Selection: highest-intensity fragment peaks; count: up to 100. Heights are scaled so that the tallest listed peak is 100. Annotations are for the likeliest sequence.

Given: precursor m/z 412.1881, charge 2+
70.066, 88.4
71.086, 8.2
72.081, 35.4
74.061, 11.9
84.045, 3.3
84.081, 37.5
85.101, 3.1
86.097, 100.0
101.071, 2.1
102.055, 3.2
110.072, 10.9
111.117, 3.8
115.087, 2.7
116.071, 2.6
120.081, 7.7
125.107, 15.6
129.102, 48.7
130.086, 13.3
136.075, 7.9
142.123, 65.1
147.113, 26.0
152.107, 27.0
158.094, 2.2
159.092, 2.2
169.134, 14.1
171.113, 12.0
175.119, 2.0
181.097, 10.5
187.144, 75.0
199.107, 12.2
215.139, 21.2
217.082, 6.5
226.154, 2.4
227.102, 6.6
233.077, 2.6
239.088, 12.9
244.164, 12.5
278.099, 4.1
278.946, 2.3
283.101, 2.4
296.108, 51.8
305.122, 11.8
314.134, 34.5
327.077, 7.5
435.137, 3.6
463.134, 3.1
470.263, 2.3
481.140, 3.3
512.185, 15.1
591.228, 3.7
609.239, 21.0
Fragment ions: 147.11 y(1) | 512.19 y(4) | 609.24 y(5) | 305.12 y(5)(2+) | 215.14 b(2) | 129.10 y(1)-H2O | 130.09 y(1)-NH3 | 591.23 y(5)-H2O | 74.06 a(1) | 187.14 a(2) | 199.11 internal-PE-CO | 227.10 internal-PE | 463.13 internal-PEC(mmts)S | 70.07 imm P | 84.05 imm E-H2O | 84.08 imm K-NH3 | 86.10 imm L/I | 102.06 imm E
Potential peptides:
- TLPEC(mmts)SK (fair)
Precursor neutral mass: 822.362 Da

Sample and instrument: The biological source of the sample is Homo sapiens. The sample: material: nuclear extract of leukemia cells; treatment: anti-BRD4 pull-down; extract: BRD4 immunopurification, on-bead digest. enzyme=trypsin. Run on Q Exactive, fragmented with HCD.